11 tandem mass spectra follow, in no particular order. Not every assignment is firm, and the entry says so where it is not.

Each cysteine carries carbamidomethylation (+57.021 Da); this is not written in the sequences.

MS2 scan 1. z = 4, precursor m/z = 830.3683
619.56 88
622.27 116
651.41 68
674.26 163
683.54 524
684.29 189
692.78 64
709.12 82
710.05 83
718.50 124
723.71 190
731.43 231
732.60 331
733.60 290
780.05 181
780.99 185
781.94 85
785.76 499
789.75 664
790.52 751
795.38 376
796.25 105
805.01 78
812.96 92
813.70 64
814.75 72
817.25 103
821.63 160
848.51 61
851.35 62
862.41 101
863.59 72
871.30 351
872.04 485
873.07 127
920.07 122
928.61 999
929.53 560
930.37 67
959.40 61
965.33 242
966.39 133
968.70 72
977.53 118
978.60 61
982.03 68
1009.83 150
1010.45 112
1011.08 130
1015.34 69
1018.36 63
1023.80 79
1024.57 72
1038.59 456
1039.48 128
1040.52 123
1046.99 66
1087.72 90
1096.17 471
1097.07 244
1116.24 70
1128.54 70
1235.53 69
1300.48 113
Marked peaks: 683.54 = y_11++, 928.61 = y_15++, 619.56 = y_15+++, 1009.83 = y_16++ +Y, 1038.59 = y_17++ +G, 692.78 = y_17+++, 1096.17 = y_18++ +N(deam), 785.76 = y_19+++ +Y, 622.27 = b_5, 965.33 = b_8 +DLD, 1128.54 = b_9 +Y, 1300.48 = b_11 +N(deam)G, 732.60 = b_12++ +Y, 977.53 = b_16++, 789.75 = y_13++ or b_13++, 871.30 = y_14++ or b_14++, 966.39 = b_8 isotope
Proposed peptide: YSQKDDLDYN(deam)GYNYNVPLQMYDNNSKR
Conf.: 70%

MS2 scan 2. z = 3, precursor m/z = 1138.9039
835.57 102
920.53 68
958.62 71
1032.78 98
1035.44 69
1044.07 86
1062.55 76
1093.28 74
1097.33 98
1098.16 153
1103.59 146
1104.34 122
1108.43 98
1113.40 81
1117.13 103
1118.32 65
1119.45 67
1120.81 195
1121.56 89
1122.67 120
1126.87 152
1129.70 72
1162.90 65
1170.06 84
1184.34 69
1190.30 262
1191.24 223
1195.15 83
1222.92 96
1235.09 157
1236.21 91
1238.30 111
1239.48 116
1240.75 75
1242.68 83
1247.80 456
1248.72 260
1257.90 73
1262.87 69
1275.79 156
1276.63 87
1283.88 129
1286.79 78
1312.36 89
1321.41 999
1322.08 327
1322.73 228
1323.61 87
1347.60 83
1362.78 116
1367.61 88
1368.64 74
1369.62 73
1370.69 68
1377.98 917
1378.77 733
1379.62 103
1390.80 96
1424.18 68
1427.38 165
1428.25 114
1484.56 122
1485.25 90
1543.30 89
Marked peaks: 1032.78 = y_20++, 1097.33 = y_21++ +E, 1190.30 = y_23++ +GE, 1321.41 = y_25++ +FD, 1377.98 = y_26++ +L, 1427.38 = y_27++ +V, 1484.56 = y_28++ +N, 1035.44 = b_9, 1098.16 = b_20++, 1247.80 = y_24++ or b_23++
Proposed peptide: VMTDNVLFDGEEITATIEESSLVGAVASKPYK selected as M+1
Conf.: 65%
Runners-up: VMTDN(deam)VLFDGEEITATIEESSLVGAVASKPYK (20%)

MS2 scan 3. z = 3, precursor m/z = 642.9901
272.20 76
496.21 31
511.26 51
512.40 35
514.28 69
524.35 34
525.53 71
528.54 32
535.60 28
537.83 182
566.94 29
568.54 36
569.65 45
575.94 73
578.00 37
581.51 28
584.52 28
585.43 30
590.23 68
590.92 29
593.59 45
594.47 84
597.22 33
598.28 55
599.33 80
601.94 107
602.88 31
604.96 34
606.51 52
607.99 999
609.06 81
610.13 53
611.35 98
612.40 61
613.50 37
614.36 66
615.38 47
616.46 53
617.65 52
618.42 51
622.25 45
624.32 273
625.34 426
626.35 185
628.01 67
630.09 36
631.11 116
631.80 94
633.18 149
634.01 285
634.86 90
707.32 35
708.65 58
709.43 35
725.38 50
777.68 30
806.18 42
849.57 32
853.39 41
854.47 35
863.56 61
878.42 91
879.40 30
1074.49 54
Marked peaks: 878.42 = y_8, 1074.49 = y_10 +PV, 601.94 = y_11++ +K, 806.18 = y_15++, 863.56 = y_16++ +N(deam), 511.26 = b_5, 725.38 = b_7 +TL, 853.39 = b_8 +K, 625.34 = b_12++, 594.47 = b_17+++, 607.99 = y_17-H2O+++, 707.32 = b_7-H2O, 537.83 = y_10++ or y_15+++, 879.40 = y_8 isotope
Proposed peptide: SNN(deam)GHTLKPVSNENISSK
Conf.: 90%
Monoisotopic mass: 1925.9443 Da
Precursor mass error: +2.2 ppm

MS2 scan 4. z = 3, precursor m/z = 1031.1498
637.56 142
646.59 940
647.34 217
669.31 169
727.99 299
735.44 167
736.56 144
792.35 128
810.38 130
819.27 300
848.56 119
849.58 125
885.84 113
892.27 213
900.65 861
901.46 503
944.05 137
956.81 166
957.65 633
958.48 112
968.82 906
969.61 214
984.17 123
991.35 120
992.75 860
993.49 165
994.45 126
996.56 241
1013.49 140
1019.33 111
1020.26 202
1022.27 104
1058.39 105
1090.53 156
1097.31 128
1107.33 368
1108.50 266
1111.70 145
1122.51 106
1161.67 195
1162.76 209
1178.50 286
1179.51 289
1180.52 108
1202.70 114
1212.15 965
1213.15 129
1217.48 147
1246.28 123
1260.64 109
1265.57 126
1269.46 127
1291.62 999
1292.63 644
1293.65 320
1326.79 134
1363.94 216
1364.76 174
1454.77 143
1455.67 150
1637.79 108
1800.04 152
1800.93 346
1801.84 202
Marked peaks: 735.44 = y_7, 848.56 = y_8 +I, 1291.62 = y_12, 646.59 = y_12++, 1454.77 = y_13 +Y, 727.99 = y_13++, 792.35 = y_14++ +Q(deam), 957.65 = y_17++ +SDQ, 992.75 = y_18++ +A, 1212.15 = y_22++, 1269.46 = y_23++ +N, 1326.79 = y_24++ +D, 669.31 = b_5, 1107.33 = b_9, 1178.50 = b_10 +A, 1265.57 = b_11 +S, 1637.79 = b_14 +DQQ(deam), 819.27 = b_14++, 1800.93 = b_15 +Y, 900.65 = b_15++, 1058.39 = b_18++ +PCG, 1122.51 = b_19++ +E, 1090.53 = b_9-NH3, 810.38 = b_14-H2O++, 1108.50 = b_9 isotope, 1292.63 = y_12 isotope, 1801.84 = b_15 isotope
Proposed peptide: YYLDNPNNLASDQQ(deam)YPCGEISTTVISK
Conf.: 35%
Runners-up: YYLDNPNNLASDQ(deam)QYPCGEISTTVISK (35%); YYLDNPN(deam)NLASDQQYPCGEISTTVISK (5%); YYLDNPNN(deam)LASDQQYPCGEISTTVISK (5%)

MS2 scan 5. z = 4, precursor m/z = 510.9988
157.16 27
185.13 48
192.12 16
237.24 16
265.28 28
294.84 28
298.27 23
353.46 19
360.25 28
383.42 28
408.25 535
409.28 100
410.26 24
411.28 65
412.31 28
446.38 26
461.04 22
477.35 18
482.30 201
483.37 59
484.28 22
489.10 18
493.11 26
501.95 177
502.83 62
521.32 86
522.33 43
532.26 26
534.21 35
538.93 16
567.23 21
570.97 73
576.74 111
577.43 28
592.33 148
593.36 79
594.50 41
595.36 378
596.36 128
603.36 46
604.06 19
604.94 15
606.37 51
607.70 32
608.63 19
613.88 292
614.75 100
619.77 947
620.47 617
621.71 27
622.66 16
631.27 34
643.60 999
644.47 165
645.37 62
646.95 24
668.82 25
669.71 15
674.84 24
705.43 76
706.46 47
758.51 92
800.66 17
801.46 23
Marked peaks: 606.37 = y_5, 705.43 = y_6 +V, 576.74 = y_14+++, 619.77 = y_15+++ +E, 643.60 = y_16+++ +A, 185.13 = b_2 +LA, 603.36 = b_10++, 668.82 = b_11++ +M, 157.16 = a_2
Proposed peptide: LAEQAERYDEMVEAMKK
Conf.: 90%
Monoisotopic mass: 2039.9656 Da
Precursor mass error: +0.2 ppm

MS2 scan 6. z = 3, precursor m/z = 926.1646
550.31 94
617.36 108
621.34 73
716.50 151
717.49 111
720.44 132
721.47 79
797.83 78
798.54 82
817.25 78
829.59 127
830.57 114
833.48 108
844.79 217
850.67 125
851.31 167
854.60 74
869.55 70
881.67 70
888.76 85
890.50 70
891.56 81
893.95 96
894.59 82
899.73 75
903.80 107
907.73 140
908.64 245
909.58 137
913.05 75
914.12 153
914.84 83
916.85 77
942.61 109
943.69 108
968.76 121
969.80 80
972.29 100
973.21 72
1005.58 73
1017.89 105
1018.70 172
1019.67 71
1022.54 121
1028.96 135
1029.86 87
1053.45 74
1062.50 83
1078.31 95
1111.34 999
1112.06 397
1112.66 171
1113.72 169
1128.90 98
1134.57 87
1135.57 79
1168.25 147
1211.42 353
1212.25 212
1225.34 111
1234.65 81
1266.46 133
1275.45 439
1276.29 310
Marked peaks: 621.34 = y_5, 833.48 = y_7 +LV, 797.83 = y_13++, 854.60 = y_14++ +L, 968.76 = y_16++ +EV, 1017.89 = y_17++ +V, 1111.34 = y_18++ +W, 1211.42 = y_20++ +SI, 1275.45 = y_21++ +Q, 850.67 = y_21+++, 972.29 = b_16++, 1028.96 = b_17++ +L, 1078.31 = b_18++ +V, 1128.90 = b_19++ +T, 720.44 = y_6 or b_12++
Proposed peptide: ILQSIWVEVLEEFKEVLVTEESR selected as M+1
Conf.: 95%
Monoisotopic mass: 2774.4742 Da

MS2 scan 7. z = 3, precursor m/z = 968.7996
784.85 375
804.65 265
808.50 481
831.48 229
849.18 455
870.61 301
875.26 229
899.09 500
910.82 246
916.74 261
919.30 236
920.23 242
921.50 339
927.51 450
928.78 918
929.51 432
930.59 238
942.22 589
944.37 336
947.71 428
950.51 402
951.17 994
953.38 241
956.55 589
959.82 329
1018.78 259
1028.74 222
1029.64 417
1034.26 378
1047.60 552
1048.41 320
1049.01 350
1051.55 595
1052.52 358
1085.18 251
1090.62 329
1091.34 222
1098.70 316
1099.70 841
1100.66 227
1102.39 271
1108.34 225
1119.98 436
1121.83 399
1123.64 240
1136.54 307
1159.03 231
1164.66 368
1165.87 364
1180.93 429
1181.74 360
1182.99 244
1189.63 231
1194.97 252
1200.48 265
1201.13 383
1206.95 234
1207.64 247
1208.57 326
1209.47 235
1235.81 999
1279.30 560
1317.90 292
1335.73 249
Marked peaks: 808.50 = y_7, 1051.55 = y_9 +DQ, 1164.66 = y_10 +L, 784.85 = y_13++ +CDE, 849.18 = y_15++ +GA, 1099.70 = y_19++, 1200.48 = y_21++ +TT, 1047.60 = b_10, 1207.64 = b_11 +C, 1335.73 = b_13 +GA, 870.61 = b_16++ +CDE, 1235.81 = b_22++, 1279.30 = b_23++ +S, 1189.63 = b_11-H2O, 1048.41 = b_10 isotope, 1052.52 = y_9 isotope
Proposed peptide: SLGFVTTDLICGACDELDQFNLSSLK selected as M+1
Conf.: 90%
Monoisotopic mass: 2902.3729 Da

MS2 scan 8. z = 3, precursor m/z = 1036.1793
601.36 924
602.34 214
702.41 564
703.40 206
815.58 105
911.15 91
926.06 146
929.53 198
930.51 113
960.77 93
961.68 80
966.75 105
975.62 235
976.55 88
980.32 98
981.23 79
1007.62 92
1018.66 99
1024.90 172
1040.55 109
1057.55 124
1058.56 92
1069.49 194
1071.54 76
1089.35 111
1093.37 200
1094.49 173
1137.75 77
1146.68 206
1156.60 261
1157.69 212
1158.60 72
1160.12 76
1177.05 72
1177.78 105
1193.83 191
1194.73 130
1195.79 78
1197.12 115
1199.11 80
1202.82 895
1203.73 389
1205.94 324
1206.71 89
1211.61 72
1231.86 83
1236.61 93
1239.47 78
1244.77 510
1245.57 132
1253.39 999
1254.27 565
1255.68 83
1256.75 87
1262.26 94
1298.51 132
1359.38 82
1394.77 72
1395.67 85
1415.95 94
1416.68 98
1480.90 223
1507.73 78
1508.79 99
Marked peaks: 601.36 = y_5, 702.41 = y_6 +T, 815.58 = y_7 +I, 929.53 = y_8 +N, 1058.56 = y_9 +Q(deam), 1157.69 = y_10 +V, 1256.75 = y_11 +V, 1007.62 = y_17++, 1394.77 = b_11, 1507.73 = b_12 +I, 926.06 = b_15++ +TNQ, 975.62 = b_16++ +V, 1024.90 = b_17++ +V, 1146.68 = b_19++ +Q(deam)N, 1253.39 = b_21++ +IT, 1416.68 = b_24++ +PDL, 1480.90 = b_25++ +E, 1040.55 = y_9-H2O, 1137.75 = b_19-H2O++, 1244.77 = b_21-H2O++, 602.34 = y_5 isotope, 703.40 = y_6 isotope, 930.51 = y_8 isotope, 1158.60 = y_10 isotope
Proposed peptide: AELEKDYMIDWITNQVVQ(deam)NITPDLEK
Conf.: 60%
Runners-up: AELEKDYMIDWITNQVVQN(deam)ITPDLEK (15%); AELEKDYMIDWITN(deam)QVVQNITPDLEK (10%); AELEKDYMIDWITNQ(deam)VVQNITPDLEK (5%)

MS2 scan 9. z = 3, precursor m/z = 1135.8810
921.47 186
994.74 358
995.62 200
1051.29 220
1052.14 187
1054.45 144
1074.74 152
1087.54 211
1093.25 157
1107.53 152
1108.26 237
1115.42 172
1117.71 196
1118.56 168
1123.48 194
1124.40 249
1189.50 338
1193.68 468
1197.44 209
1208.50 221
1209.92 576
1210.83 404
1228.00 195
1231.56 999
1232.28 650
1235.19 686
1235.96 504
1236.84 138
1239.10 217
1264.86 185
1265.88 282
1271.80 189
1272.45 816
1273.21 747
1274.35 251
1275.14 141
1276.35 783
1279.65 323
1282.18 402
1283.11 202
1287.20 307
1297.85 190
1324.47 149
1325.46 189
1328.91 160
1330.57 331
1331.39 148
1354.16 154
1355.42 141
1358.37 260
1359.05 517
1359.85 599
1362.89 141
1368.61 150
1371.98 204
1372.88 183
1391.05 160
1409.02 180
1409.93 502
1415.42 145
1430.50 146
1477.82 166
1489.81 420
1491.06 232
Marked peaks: none made
Proposed peptide: no peptide assigned

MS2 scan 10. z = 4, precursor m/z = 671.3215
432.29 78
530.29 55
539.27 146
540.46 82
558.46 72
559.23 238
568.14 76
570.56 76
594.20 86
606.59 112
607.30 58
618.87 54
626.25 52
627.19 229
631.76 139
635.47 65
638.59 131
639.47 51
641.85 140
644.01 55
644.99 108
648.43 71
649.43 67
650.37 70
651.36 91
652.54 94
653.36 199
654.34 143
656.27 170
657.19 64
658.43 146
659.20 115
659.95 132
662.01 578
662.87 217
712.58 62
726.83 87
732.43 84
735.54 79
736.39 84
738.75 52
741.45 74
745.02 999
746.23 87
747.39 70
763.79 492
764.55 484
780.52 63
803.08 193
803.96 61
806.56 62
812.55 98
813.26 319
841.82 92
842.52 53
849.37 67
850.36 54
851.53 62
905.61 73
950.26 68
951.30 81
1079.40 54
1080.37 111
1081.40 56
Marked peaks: 539.27 = y_5, 741.45 = y_7 +AM, 803.08 = y_16++, 745.02 = y_23+++, 763.79 = y_24+++ +G, 812.55 = b_9, 905.61 = b_20++, 653.36 = y_6-NH3, 626.25 = b_7-H2O, 726.83 = b_16-H2O++
Proposed peptide: TGSFGPPAPGHAPAPQPAGNMAMPHASK selected as M+1
Conf.: 60%
Runners-up: TGSFGPPAPGHAPAPQPAGN(deam)MAMPHASK (10%); TGSFGPPAPGHAPAPQ(deam)PAGNMAMPHASK (10%)

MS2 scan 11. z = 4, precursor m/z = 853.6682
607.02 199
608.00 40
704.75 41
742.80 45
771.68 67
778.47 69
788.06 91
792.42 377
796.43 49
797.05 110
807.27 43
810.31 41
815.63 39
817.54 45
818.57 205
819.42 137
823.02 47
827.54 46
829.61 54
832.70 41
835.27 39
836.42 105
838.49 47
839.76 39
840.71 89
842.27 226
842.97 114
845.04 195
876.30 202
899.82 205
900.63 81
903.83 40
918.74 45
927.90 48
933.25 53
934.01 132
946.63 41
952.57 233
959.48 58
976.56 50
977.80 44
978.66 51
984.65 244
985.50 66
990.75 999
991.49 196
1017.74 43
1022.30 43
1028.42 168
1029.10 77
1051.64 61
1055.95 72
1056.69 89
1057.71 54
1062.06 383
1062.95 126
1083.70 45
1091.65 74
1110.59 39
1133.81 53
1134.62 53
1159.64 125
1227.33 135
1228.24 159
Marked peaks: 976.56 = y_8, 1056.69 = y_17++, 1227.33 = y_20++ +PED, 818.57 = y_20+++, 842.27 = y_21+++ +A, 899.82 = y_23+++ +AT, 607.02 = y_10++ or y_15-H2O+++
Proposed peptide: VETINGTATAPEDYIHLEEDVHFAVNEQLR selected as M+1
Conf.: 50%
Runners-up: VETIN(deam)GTATAPEDYIHLEEDVHFAVNEQLR (10%)

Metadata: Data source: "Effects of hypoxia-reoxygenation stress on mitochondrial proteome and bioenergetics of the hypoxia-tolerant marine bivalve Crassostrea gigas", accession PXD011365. Sample source (organism): Magallana gigas. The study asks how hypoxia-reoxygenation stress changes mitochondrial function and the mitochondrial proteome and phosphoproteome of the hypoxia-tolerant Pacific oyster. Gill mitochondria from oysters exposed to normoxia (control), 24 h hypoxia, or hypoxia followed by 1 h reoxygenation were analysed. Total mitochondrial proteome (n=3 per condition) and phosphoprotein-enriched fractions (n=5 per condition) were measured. Digest: trypsin. Fragment m/z values are accurate only to about 0.5.